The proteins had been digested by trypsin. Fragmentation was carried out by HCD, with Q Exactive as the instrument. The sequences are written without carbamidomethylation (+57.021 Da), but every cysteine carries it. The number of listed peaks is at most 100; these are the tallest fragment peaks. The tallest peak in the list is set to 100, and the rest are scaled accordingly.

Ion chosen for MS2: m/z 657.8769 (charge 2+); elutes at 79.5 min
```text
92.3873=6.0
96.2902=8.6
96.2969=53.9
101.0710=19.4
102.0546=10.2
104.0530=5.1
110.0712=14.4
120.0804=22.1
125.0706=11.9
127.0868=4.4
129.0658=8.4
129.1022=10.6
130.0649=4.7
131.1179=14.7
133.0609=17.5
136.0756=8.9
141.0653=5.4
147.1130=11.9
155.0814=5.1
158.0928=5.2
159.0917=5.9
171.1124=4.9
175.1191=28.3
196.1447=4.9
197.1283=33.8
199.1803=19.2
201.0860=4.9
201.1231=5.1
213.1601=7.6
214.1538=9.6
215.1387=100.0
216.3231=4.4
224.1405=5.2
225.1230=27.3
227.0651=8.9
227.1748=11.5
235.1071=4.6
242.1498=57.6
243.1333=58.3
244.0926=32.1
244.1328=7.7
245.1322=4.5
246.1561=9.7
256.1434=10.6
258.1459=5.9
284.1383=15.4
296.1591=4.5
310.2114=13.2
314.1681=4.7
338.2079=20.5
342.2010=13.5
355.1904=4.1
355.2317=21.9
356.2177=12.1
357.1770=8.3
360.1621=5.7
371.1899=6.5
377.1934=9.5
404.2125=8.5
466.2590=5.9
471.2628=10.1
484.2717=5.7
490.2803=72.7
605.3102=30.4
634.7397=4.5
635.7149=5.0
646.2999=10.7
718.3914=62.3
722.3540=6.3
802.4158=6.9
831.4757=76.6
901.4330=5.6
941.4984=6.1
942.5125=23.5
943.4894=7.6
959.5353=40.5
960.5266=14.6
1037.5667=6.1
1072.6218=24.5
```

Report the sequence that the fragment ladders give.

Since the precursor at m/z 657.8769 has charge 2+, its neutral mass is 1313.739 Da.

y ions read from the C-terminal end; the starting point is water plus a proton (19.018):
y1 175.1191: +156.1013 = R
y2 246.1561: +71.0370 = A
y3 377.1934: +131.0373 = M
y4 490.2803: +113.0869 = L/I
y5 605.3102: +115.0299 = D
y6 718.3914: +113.0812 = L/I
y7 831.4757: +113.0843 = L/I
y8 959.5353: +128.0596 = Q
y9 1072.6218: +113.0865 = L/I
Interval from the last y ion to the full peptide (MH+): 242.12 = a mass that would fit E + L/I, or K + N

b ladder, starting at 1.007 for a proton, read from the N-terminus:
b2 243.1333: +242.1260 = a mass that would fit E + L/I, or K + N
b3 356.2177: +113.0844 = L/I
b4 484.2717: +128.0540 = Q

That gives [242.1260]LQLLDLMAR; these steps do not settle the rest. Read L as L or I.

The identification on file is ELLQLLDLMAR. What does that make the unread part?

EL accounts for the 242.1260 gap (calc. 242.127).
Total: 1313.738 Da calculated, 1313.739 Da from the precursor.

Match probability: 0.99
Peak labels: 101.07 is imm Q | 102.05 is a1 | 104.05 is imm M | 158.09 is y1-NH3 | 175.12 is y1 | 199.18 is int. LL-CO | 214.15 is int. LQ-CO | 215.14 is a2 | 225.12 is b2-H2O | 227.17 is int. LL | 242.15 is int. LQ | 243.13 is b2 | 245.13 is int. LM | 246.16 is y2 | 338.21 is b3-H2O | 342.20 is int. LLD | 355.23 is int. LLQ | 356.22 is b3 | 377.19 is y3 | 471.26 is y8-H2O++ | 484.27 is b4 | 490.28 is y4 | 605.31 is y5 | 718.39 is y6 | 831.48 is y7 | 942.51 is y8-NH3 | 959.54 is y8 | 1072.62 is y9